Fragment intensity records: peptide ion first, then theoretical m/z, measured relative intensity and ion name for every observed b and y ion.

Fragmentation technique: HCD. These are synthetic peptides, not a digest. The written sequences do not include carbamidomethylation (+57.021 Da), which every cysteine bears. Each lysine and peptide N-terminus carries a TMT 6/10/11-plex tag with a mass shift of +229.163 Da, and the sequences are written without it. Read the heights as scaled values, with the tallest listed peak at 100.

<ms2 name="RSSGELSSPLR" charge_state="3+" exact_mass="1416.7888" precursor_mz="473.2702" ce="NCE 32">
<mz_array>175.119 193.132 193.639 236.648 237.155 280.164 280.671 288.203 309.182 336.706 373.703 385.256 429.738 430.245 472.288 516.770 517.277 559.320 565.804 617.357 622.346 672.404 746.399 801.446 858.468 859.484 945.500 946.516 1032.532 1033.548</mz_array>
<intensity_array>80 8 8 3 7 1 4 2 6 1 58 27 1 16 29 4 100 74 14 2 42 27 7 4 4 4 6 5 3 8</intensity_array>
<assignment>"y1" "y3 2+" "b1 2+" "y4 2+" "b2 2+" "y5 2+" "b3 2+" "y2" "b4 2+" "y6 2+" "b5 2+" "y3" "y8 2+" "b6 2+" "y4" "y10 2+" "b8 2+" "y5" "b9 2+" "b4" "b10 2+" "y6" "b5" "y7" "y8" "b6" "y9" "b7" "y10" "b8"</assignment>
</ms2>

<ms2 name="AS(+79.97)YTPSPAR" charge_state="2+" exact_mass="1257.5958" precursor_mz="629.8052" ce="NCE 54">
<mz_array>175.119 246.156 301.207 343.209 430.241 468.206 527.294 628.341 791.405</mz_array>
<intensity_array>100 6 43 26 5 1 25 3 3</intensity_array>
<assignment>"y1" "y2" "b1" "y3" "y4" "b2" "y5" "y6" "y7"</assignment>
</ms2>

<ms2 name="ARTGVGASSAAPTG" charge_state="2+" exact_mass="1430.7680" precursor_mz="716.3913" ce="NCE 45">
<mz_array>177.087 274.140 301.207 345.177 421.756 457.308 465.272 508.788 544.307 558.356 579.825 615.378 714.446 771.467 842.505 929.537 1016.569 1087.606 1158.643</mz_array>
<intensity_array>50 100 9 6 13 9 48 94 36 1 8 3 3 6 5 8 20 21 5</intensity_array>
<assignment>"y2" "y3" "b1" "y4" "b7 2+" "b2" "b8 2+" "b9 2+" "b10 2+" "b3" "b11 2+" "b4" "b5" "b6" "b7" "b8" "b9" "b10" "b11"</assignment>
</ms2>